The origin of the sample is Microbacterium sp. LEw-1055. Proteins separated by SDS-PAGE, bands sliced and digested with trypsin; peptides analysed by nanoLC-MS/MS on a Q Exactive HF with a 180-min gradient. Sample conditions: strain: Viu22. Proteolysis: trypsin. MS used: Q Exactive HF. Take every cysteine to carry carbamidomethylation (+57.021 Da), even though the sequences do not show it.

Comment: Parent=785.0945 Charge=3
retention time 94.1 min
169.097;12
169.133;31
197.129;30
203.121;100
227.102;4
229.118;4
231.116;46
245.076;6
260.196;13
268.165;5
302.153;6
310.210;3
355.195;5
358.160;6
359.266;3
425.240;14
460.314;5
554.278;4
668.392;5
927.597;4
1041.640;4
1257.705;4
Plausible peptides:
- MVAPVLDEIQSENPEKITVLK - fairly high, 90%
Chemical formula: C104H177N25O34S
Calculated mass: 2352.2610 Da
Matched intensity: 97%
Bonds covered: 8 of 20
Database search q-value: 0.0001
Measured neutral mass: 2352.262 Da
Fragment ions: 169.097 AP internal, 169.133 PV-CO internal, 197.129 PV internal, 203.121 a2, 227.102 PE internal, 229.118 LD internal, 231.116 b2, 245.076 DE internal, 260.196 y2, 268.165 VAP internal, 302.153 b3, 310.210 PVL internal, 355.195 PEK internal, 358.160 LDE internal, 359.266 y3, 425.240 PVLD internal, 460.314 y4, 927.597 y8, 1041.640 y9, 1257.705 y11